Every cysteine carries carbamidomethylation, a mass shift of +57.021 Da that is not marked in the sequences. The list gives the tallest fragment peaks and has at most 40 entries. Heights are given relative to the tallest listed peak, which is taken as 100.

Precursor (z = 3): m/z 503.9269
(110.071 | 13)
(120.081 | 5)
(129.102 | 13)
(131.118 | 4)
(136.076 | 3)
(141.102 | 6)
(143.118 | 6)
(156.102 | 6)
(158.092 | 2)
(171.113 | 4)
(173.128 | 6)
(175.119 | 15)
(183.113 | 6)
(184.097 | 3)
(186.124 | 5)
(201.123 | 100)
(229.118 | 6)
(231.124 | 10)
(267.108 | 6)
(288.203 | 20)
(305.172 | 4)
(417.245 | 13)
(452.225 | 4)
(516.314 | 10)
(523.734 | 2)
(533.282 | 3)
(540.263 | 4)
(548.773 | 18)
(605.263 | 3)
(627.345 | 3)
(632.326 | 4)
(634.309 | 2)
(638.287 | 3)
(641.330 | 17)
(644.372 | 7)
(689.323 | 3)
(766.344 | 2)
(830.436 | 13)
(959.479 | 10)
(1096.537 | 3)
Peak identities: 175.12 y1; 288.20 y2; 417.25 y3; 516.31 y4; 644.37 y5; 830.44 y7; 959.48 y8; 1096.54 y9; 548.77 y9++; 641.33 y11++; 229.12 b2; 158.09 y1-NH3; 627.35 y5-NH3; 540.26 y9-NH3++; 632.33 y11-H2O++; 533.28 b5-H2O; 201.12 a2; 143.12 internal-IG-CO; 171.11 internal-IG; 186.12 internal-GK; 267.11 internal-HE; 452.23 internal-GKHE; 110.07 H immonium
Proposed peptide: DIGKHEGEQVELR [99%]
Modified residues: none | Chemical formula: C63H104N20O23 | Theoretical neutral mass: 1508.7583 Da | Intensity explained: 77% | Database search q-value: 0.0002 | Source protein: Asparagine--tRNA ligase (asnS, B5Y849) | Location: 6-18 | Protein's organism: Coprothermobacter proteolyticus

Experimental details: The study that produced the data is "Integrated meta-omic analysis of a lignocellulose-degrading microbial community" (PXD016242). Recorded for this sample: organism: SEM1b microbial consortium (Ruminiclostridium thermocellum, Coprothermobacter proteolyticus, Methanothermobacter thermautotrophicus and others); material: cells from culture; medium: spruce cellulose medium; time: 23 h. Peptides were generated by digestion with trypsin. MS instrument: Q Exactive | fragmentation: HCD.